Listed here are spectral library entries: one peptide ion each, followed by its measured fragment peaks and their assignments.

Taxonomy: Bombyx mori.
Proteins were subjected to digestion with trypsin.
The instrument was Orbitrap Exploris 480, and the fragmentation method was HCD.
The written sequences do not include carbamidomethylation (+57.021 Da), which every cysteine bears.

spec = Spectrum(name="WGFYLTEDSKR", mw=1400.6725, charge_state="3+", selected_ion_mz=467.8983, msms=[(147.113, 16.0), (159.092, 100.0, "immonium W"), (170.060, 82.2), (171.113, 8.1), (175.120, 53.6, "y1"), (177.103, 25.3, "GF-CO internal"), (187.108, 7.6), (195.627, 11.0, "y3++"), (199.088, 7.5), (201.124, 6.8), (204.135, 13.3), (205.098, 11.5, "GF internal"), (227.083, 17.5), (228.293, 7.7), (232.113, 7.2), (244.109, 12.1, "b2"), (249.159, 17.8), (262.141, 9.4), (283.146, 16.3), (303.214, 8.7, "y2"), (308.658, 10.5, "y5-H2O++"), (313.152, 9.4), (317.217, 7.4), (346.156, 9.8), (349.173, 27.2), (368.167, 13.5), (374.147, 16.1), (382.246, 13.3), (383.198, 7.4), (388.258, 10.8), (390.247, 35.8, "y3"), (391.182, 7.1, "b3"), (400.256, 20.0), (402.216, 8.0), (419.245, 23.1), (424.726, 7.1, "y7++"), (438.214, 19.4), (440.263, 9.7), (480.215, 14.7), (488.249, 8.9, "y4-NH3"), (505.276, 44.1, "y4"), (506.272, 17.2), (509.222, 10.2), (518.312, 8.2), (522.260, 7.2), (537.214, 18.1), (566.331, 14.0), (575.335, 85.0), (579.283, 9.9), (584.345, 13.3), (615.377, 10.1), (616.303, 7.6, "y5-H2O"), (622.305, 6.8), (634.317, 56.5, "y5"), (688.419, 19.3), (693.340, 10.3), (712.398, 23.8), (717.344, 6.9), (735.366, 98.1, "y6"), (747.358, 7.4), (830.440, 8.2, "y7-H2O"), (848.449, 46.2, "y7"), (875.416, 8.7), (1011.510, 15.5, "y8")])
Assignment confidence: very high

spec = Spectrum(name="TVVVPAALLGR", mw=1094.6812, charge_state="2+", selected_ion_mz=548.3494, msms=[(116.071, 2.6), (120.081, 41.9), (128.107, 6.0), (129.103, 16.6), (130.065, 3.1), (130.087, 5.3), (136.076, 14.8), (141.103, 4.6, "PA-CO internal"), (147.113, 9.8), (158.093, 5.2, "y1-NH3"), (159.077, 4.3), (159.092, 7.2), (162.092, 2.7), (169.098, 5.1, "PA internal"), (169.134, 3.8, "VP-CO internal"), (171.150, 7.6, "VV-CO internal"), (173.129, 58.3, "a2"), (175.119, 20.1, "y1"), (183.150, 5.7), (197.128, 3.8, "VP internal"), (199.146, 3.5, "VV internal"), (199.181, 2.9), (201.124, 71.5, "b2"), (210.052, 16.0), (211.145, 2.6), (215.140, 3.0), (233.165, 6.9), (240.135, 8.1, "PAA internal"), (249.124, 8.1), (255.173, 4.7), (261.161, 4.2), (284.034, 5.0), (288.118, 5.0), (300.193, 34.0, "b3"), (301.061, 14.5), (322.189, 7.3), (324.183, 3.0), (325.226, 3.2), (349.223, 14.2, "y7++"), (353.218, 6.0, "PAAL internal"), (447.196, 2.7), (450.249, 2.8), (470.200, 3.0), (482.311, 5.4), (503.231, 14.5), (509.723, 6.2), (510.214, 3.6), (518.235, 44.0), (524.238, 3.2), (529.350, 4.9, "y5"), (533.248, 4.0), (539.246, 6.5), (539.743, 6.8), (589.309, 4.2), (600.385, 7.6, "y6"), (647.354, 9.4), (660.384, 5.5), (680.413, 5.2, "y7-NH3"), (697.438, 100.0, "y7"), (704.341, 3.1), (794.424, 15.1), (796.508, 19.8, "y8"), (835.377, 5.3), (895.575, 38.1, "y9")])
Assignment confidence: very high

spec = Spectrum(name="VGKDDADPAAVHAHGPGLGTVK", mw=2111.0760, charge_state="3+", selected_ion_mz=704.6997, msms=[(169.099, 7.1, "PA internal"), (172.116, 19.4), (175.119, 15.7), (186.124, 64.5, "GK internal"), (209.105, 22.2, "HA internal"), (217.138, 77.2), (223.108, 9.4), (228.172, 8.3, "y2-H2O"), (240.135, 12.2, "PAA internal"), (245.132, 22.5), (246.182, 12.2, "y2"), (285.193, 7.9, "b3"), (288.206, 7.2), (301.152, 9.3, "GKD internal"), (307.145, 12.8), (332.167, 9.2), (400.220, 19.6, "b4"), (404.251, 8.6, "y4"), (433.252, 8.7, "y9++"), (460.204, 7.9), (491.272, 7.4), (515.249, 11.3, "b5"), (537.299, 22.3, "y11++"), (545.218, 8.7), (547.303, 11.1, "PAAVHA internal"), (574.794, 9.9), (586.281, 7.6, "b6"), (588.792, 7.2, "b12++"), (589.286, 7.5), (602.239, 10.6), (622.353, 6.7, "y13++"), (623.267, 8.6), (652.672, 19.5, "y20+++"), (671.417, 17.9, "y7"), (671.680, 28.7, "y21+++"), (683.316, 7.1), (684.359, 8.5), (686.378, 21.3), (687.357, 15.9), (695.338, 8.5), (695.837, 10.9), (697.395, 12.3, "y15-H2O++"), (701.310, 24.4, "b7"), (706.396, 100.0, "y15++"), (728.433, 45.0, "y8"), (763.908, 12.5, "y16++"), (799.429, 19.8, "y17++"), (808.341, 18.7), (856.942, 20.0, "y18++"), (865.492, 40.0, "y9"), (883.425, 8.1, "b19++"), (905.450, 8.2, "y19-H2O++"), (914.458, 42.9, "y19++"), (936.531, 28.7, "y10"), (940.434, 12.8, "b10"), (948.430, 8.8), (971.413, 8.9), (1019.462, 9.1), (1039.513, 15.6, "b11"), (1040.462, 9.3), (1058.443, 36.9), (1073.591, 26.0, "y11"), (1172.649, 6.9, "y12"), (1199.627, 6.8)])
Assignment confidence: very high

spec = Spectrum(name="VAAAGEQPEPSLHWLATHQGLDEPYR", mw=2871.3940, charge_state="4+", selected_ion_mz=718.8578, msms=[(197.129, 21.9), (199.108, 38.4, "PE-CO internal"), (200.103, 15.1, "AAG internal"), (208.108, 22.4), (213.160, 14.5), (214.119, 13.4, "AAA internal"), (227.103, 45.6, "PE internal"), (240.099, 16.2, "EQ-H2O internal"), (242.151, 79.5, "b3"), (244.166, 11.8), (258.109, 45.6, "EQ internal"), (268.130, 19.7), (272.125, 14.6), (275.138, 14.6), (286.141, 21.1, "GLD internal"), (315.131, 30.2, "GEQ internal"), (329.146, 18.5, "AAGE internal"), (386.167, 17.5, "AGEQ internal"), (433.174, 13.4), (435.236, 44.1, "y3"), (540.275, 15.6), (557.770, 13.7, "y9++"), (564.279, 50.0, "y4"), (581.304, 13.3), (621.311, 11.7), (648.840, 14.6), (661.333, 15.2, "PEPSLH internal"), (662.840, 13.2), (674.009, 43.4, "y17+++"), (679.308, 14.2, "y5"), (700.350, 12.2, "y12++"), (701.336, 13.0), (709.838, 16.5), (711.365, 22.0), (749.374, 29.1, "y19+++"), (786.066, 13.7), (786.388, 43.7), (792.406, 13.8), (793.399, 25.0, "y13++"), (847.409, 11.5), (849.413, 53.9, "y7"), (861.462, 17.5), (861.922, 27.6, "y14++"), (862.440, 40.7), (921.510, 29.5), (960.473, 14.4), (962.482, 16.5), (977.473, 31.0, "y8"), (1004.508, 79.2), (1010.510, 100.0, "y17++"), (1075.544, 16.3), (1078.540, 13.9), (1079.542, 23.8), (1114.535, 23.0, "y9"), (1115.556, 17.0), (1123.564, 81.8, "y19++"), (1139.613, 12.3), (1151.540, 16.5), (1179.076, 15.2, "y20-NH3++"), (1215.584, 17.5, "y10"), (1223.597, 32.8), (1286.619, 25.3, "y11"), (1399.705, 23.2, "y12"), (1585.775, 21.6, "y13")])
Assignment confidence: very high